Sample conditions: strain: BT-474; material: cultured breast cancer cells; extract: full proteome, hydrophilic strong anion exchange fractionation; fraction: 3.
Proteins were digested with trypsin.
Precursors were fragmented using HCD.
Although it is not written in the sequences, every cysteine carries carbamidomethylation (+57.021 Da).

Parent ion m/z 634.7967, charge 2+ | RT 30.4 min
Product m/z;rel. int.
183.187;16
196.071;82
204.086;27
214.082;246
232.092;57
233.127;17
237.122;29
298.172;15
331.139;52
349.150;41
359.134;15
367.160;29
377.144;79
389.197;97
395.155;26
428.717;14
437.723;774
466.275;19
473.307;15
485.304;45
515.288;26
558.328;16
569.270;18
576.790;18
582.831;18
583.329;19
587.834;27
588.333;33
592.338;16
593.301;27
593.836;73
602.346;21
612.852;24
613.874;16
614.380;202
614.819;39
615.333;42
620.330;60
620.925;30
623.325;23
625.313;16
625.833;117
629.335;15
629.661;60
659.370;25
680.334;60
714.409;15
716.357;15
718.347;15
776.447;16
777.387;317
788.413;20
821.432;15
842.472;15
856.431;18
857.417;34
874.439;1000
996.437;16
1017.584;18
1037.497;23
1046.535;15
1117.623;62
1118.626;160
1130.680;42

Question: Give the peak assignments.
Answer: 593.301 -> y(5), 680.334 -> y(6), 777.387 -> y(7), 389.197 -> y(7)^2, 874.439 -> y(8), 437.723 -> y(8)^2, 1037.497 -> y(9), 232.092 -> b(2), 395.155 -> b(3), 856.431 -> y(8)-H2O, 857.417 -> y(8)-NH3, 428.717 -> y(8)-H2O^2, 214.082 -> b(2)-H2O, 377.144 -> b(3)-H2O, 367.160 -> a(3)

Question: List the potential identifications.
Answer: (carb)-STYPPSGPTYR
Confidence: 0.99

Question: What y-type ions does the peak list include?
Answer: y5, y6, y7, y8 and y9.

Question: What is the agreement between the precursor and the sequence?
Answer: -3.5 ppm, based on a calculated m/z of 634.7989.

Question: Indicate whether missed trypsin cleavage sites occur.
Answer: None were missed.